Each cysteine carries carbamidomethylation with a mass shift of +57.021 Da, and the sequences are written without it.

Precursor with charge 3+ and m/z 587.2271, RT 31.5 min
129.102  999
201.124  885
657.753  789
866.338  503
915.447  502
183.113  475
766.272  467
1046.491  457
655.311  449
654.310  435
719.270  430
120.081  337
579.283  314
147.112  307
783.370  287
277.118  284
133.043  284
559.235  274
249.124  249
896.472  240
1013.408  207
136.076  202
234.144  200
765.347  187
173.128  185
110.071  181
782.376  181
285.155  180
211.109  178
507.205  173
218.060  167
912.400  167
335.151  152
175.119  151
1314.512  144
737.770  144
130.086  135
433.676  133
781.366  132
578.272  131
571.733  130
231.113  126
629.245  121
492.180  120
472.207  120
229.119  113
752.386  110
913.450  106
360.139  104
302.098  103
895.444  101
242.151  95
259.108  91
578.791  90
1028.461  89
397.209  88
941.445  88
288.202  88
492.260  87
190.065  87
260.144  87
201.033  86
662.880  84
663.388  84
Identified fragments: y1 at 175.119 | y2 at 335.151 | y3 at 472.207 | y4 at 559.235 | y5 at 719.270 | y5(2+) at 360.139 | y6 at 866.338 | y6(2+) at 433.676 | y7 at 1013.408 | y7(2+) at 507.205 | y8(2+) at 571.733 | y9(2+) at 629.245 | y10 at 1314.512 | y10(2+) at 657.753 | y11(2+) at 737.770 | y11(3+) at 492.180 | y12(2+) at 766.272 | b2 at 229.119 | b2-H2O at 211.109 | a2 at 201.124 | internal-GDE at 302.098 | immonium H at 110.071 | immonium F at 120.081 | immonium C(cam) at 133.043
Best hit: EVGCGDEFFCSHCR
P(correct): 0.99
Lower-ranked matches: -
Mods: only the fixed ones
Molecular formula: C71H102N22O25S3
Error: +2.6 ppm
Explained intensity: 42%
Protein's organism: Mus musculus

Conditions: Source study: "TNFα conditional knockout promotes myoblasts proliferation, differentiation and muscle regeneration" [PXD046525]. Source organism: Mus musculus. Sample details: material: primary myoblasts; genotype: floxed control (Tnf flox); time: 2 days differentiation; extract: cytoplasmic protein fraction. Protein cleavage by trypsin. Acquired on Orbitrap Exploris 480 with HCD.